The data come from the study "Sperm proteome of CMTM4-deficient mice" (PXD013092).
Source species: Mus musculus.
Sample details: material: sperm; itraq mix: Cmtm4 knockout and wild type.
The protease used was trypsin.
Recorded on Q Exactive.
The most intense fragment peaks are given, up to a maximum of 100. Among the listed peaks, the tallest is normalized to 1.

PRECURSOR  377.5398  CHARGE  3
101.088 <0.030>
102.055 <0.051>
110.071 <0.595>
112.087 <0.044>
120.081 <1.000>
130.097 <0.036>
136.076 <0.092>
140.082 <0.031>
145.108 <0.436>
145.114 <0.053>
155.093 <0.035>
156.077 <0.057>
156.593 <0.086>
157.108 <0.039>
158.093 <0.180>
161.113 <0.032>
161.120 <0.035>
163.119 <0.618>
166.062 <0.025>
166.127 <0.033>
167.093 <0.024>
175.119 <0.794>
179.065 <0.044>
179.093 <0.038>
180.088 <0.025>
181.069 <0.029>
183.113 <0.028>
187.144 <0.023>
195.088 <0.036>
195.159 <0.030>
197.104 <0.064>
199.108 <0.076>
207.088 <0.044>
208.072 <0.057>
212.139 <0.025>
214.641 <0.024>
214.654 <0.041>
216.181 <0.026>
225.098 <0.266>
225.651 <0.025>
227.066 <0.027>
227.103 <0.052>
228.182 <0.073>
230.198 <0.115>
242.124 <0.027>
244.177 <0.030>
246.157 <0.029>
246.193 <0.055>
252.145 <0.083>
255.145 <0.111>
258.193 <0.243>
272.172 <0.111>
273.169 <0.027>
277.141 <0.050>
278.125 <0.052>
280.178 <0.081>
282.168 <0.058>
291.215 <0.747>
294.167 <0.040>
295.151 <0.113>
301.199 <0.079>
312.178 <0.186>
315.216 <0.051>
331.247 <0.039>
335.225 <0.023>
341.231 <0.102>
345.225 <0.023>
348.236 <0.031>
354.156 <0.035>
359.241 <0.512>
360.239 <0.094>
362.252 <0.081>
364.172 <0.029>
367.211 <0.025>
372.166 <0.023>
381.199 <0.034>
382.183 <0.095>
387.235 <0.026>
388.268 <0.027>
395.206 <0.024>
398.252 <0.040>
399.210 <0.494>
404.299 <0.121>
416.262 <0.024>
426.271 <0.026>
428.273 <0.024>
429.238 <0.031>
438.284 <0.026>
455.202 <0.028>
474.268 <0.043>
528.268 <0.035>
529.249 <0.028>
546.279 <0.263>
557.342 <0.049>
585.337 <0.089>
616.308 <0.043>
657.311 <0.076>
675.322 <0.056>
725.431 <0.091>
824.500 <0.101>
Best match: [iTRAQ4plex]-LTPEFSHR
Confidence: 99%
Monoisotopic mass: 1129.6002 Da
Error: -2.3 ppm
Matched intensity: 60%
Cleavages seen: 7 of 7
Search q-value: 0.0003
Source protein: Glutathione S-transferase LANCL1 (Lancl1, O89112)
Residues: 28-35
Organism: Mus musculus
Precursor neutral mass: 1129.598 Da
Residues the ladder does not order: none
Ions assigned:
102.055  imm E
110.071  imm H
112.087  imm R-NH3
120.081  imm F
145.108  cleaved tag
156.593  y2(2+)
157.108  y1-H2O
158.093  y1-NH3
175.119  y1
197.104  internal SH-CO
199.108  internal TP
207.088  internal SH-H2O
225.098  internal SH
227.103  internal PE
230.198  a1
258.193  b1
294.167  y2-H2O
295.151  y2-NH3
312.178  y2
331.247  a2
341.231  b2-H2O
354.156  internal FSH-H2O
359.241  b2
372.166  internal FSH
381.199  y3-H2O
382.183  y3-NH3
399.210  y3
438.284  b3-H2O
528.268  y4-H2O
529.249  y4-NH3
546.279  y4
557.342  a4
585.337  b4
657.311  y5-H2O
675.322  y5